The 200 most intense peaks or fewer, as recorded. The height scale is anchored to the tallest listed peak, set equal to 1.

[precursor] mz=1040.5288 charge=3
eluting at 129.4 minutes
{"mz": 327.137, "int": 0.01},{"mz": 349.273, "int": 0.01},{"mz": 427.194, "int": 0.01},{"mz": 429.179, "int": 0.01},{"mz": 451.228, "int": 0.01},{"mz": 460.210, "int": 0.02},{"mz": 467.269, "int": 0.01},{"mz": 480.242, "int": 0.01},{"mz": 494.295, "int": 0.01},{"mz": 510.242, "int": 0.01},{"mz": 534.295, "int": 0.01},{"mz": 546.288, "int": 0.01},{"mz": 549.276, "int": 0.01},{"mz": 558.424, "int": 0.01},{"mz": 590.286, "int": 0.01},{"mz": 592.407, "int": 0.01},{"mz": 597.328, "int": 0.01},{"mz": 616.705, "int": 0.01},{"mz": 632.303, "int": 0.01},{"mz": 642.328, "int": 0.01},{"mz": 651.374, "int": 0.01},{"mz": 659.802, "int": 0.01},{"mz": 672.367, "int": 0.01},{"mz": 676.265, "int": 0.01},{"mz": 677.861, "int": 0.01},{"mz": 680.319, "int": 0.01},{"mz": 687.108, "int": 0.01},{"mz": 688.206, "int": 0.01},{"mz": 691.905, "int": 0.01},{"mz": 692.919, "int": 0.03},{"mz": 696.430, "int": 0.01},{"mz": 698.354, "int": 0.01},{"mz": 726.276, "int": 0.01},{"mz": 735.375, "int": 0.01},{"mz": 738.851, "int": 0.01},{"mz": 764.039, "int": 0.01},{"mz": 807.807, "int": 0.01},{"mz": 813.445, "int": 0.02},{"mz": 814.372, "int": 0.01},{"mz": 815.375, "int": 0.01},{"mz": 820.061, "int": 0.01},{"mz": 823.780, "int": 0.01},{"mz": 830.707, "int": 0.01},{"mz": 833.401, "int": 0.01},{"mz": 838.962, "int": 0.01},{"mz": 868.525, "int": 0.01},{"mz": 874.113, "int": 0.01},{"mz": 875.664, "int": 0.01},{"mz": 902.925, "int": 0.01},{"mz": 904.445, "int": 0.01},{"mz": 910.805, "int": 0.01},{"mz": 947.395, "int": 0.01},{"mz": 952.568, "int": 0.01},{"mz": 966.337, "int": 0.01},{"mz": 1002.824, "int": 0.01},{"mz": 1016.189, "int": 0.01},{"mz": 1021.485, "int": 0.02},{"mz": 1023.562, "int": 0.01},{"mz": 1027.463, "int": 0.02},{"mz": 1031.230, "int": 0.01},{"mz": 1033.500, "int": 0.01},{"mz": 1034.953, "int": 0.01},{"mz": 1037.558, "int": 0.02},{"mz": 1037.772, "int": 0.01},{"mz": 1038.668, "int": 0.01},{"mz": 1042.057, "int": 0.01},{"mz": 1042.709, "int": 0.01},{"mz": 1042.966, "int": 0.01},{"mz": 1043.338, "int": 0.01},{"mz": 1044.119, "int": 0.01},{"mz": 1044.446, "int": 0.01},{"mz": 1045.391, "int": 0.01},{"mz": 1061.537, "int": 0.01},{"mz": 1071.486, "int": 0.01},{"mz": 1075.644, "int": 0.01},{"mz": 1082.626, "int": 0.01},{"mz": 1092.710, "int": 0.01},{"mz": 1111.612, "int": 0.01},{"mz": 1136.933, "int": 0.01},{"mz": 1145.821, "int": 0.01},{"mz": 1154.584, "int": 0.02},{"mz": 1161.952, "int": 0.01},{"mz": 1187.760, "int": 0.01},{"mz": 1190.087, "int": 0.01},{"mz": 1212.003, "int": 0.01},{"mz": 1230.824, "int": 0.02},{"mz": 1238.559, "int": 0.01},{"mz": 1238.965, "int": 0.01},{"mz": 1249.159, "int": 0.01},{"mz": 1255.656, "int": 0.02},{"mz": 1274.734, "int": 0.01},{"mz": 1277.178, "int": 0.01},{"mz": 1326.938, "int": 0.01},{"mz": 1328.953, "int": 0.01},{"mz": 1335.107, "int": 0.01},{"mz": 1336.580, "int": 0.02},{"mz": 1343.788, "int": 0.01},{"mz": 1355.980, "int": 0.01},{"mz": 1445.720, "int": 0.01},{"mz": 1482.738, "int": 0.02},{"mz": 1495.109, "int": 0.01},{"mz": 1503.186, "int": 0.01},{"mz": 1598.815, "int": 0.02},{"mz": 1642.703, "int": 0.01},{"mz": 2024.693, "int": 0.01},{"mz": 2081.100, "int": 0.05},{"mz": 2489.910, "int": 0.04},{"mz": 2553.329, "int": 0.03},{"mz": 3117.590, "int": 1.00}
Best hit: QLFRPVAM[+15.9949]SHPDNELIAEVILYSEGFK
Posterior probability: 60%
Alternative assignments: something unlisted 40%
Measured neutral mass: 3118.565 Da
Fragment ions: b22 2553.33, y11 1255.66, y20^2 1154.58, y9-18 1037.56, y4 480.24, y5-18 549.28, y21^2 1190.09, b13-64 1445.72, b12^2 698.35, b22^2 1277.18

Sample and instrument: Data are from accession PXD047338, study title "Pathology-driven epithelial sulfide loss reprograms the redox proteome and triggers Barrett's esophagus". organism=Homo sapiens. Recorded for this sample: material: esophageal biopsy. Peptides were produced with trypsin as the protease. Mass spectrometer: timsTOF Pro 2.